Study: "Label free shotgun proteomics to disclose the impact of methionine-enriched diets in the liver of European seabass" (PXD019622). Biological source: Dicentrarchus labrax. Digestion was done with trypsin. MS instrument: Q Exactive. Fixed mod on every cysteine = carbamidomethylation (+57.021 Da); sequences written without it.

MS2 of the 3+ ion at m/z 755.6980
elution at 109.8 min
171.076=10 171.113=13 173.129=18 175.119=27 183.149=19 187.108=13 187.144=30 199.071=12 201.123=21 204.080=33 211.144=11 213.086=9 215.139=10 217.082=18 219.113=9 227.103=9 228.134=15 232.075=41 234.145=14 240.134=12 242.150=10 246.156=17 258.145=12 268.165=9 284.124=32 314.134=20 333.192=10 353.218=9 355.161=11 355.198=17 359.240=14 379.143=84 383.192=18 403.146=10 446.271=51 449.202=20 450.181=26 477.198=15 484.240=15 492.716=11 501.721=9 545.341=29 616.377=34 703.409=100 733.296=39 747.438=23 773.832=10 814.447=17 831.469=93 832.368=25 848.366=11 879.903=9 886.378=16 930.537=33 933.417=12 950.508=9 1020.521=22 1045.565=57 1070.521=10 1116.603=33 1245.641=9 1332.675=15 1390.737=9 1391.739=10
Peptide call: CAFAPADVTSEADVQSAVSLAR 99%
Modified residues: only the fixed ones
Molecular formula: C95H153N27O35S
Calculated monoisotopic mass: 2264.0743 Da
Intensity explained: 73%
Cleavages seen: 18 of 21
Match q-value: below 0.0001
Species: Dicentrarchus labrax
Neutral mass: 2264.072 Da
Order not fixed by the main ion series: C1-A2, P5-D7
Annotated peaks:
| m/z | ion |
|---|---|
| 171.113 | int(AV) |
| 173.129 | int(VT-CO) |
| 175.119 | y1 |
| 187.108 | int(VS) |
| 199.071 | int(SE-H2O) |
| 201.123 | int(VT) |
| 204.080 | a2 |
| 217.082 | int(SE) |
| 219.113 | int(AF) |
| 228.134 | int(VQ) |
| 232.075 | b2 |
| 240.134 | int(APA) |
| 246.156 | y2 |
| 258.145 | int(SAV) |
| 284.124 | int(PAD) |
| 355.161 | int(APAD) |
| 359.240 | y3 |
| 379.143 | b3 |
| 383.192 | int(PADV) |
| 403.146 | int(SEAD) |
| 446.271 | y4 |
| 450.181 | b4 |
| 484.240 | int(PADVT) |
| 545.341 | y5 |
| 616.377 | y6 |
| 703.409 | y7 |
| 733.296 | b7 |
| 814.447 | y8-NH3 |
| 831.469 | y8 |
| 832.368 | b8 |
| 930.537 | y9 |
| 933.417 | b9 |
| 1045.565 | y10 |
| 1116.603 | y11 |
| 1245.641 | y12 |
| 1332.675 | y13 |